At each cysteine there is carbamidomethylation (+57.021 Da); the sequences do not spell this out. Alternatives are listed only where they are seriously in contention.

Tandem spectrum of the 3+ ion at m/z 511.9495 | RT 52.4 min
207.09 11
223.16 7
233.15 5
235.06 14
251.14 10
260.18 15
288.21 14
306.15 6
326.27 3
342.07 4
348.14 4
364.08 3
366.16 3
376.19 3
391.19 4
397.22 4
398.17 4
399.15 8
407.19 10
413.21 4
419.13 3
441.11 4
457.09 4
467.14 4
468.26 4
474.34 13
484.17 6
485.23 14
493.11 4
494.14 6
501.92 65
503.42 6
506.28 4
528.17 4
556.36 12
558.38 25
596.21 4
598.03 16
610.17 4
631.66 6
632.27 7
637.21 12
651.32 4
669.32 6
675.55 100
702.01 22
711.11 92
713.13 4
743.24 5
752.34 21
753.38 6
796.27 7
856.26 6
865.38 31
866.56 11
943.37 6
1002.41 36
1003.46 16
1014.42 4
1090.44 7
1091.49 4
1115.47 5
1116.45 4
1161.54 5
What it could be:
- LASFIHIDTEFLK, almost certain, 99%
Modified residues: none; Monoisotopic mass: 1532.8239 Da; Precursor mass error: +1.8 ppm; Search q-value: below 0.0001; From protein: Penicillin-binding protein H (pbpH, Q796K8); Protein positions: 107-119; Protein's organism: Bacillus subtilis; Precursor neutral mass: 1532.827 Da
Explained peaks: 260.18: y2; 407.19: y3; 419.13: b4; 474.34: y12(3+); 501.92: y8(2+); 558.38: y9(2+); 637.21: y5; 651.32: b6-H2O; 669.32: b6; 675.55: y11(2+); 702.01: y12-H2O(2+); 711.11: y12(2+); 752.34: y6; 753.38: y6 isotope; 865.38: y7; 866.56: y7 isotope; 1002.41: y8; 1003.46: y8 isotope; 1115.47: y9; 1116.45: y9 isotope

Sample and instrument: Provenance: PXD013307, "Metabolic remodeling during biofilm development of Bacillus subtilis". The origin of the sample is Bacillus subtilis subsp. subtilis NCIB 3610 = ATCC 6051 = DSM 10. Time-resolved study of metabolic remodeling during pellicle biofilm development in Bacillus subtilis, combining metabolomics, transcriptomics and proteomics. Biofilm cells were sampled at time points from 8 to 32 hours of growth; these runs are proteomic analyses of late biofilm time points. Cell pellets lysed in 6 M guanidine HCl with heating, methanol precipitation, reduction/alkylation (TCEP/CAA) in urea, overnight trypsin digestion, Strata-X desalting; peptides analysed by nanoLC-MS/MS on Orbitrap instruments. Conditions of this sample: strain: NCIB 3610; material: pellicle biofilm cells; time: 32 h. The protein sample was treated with trypsin for digestion. Fragmentation was done with HCD. Low-resolution MS/MS; allow 0.5 m/z on fragment masses.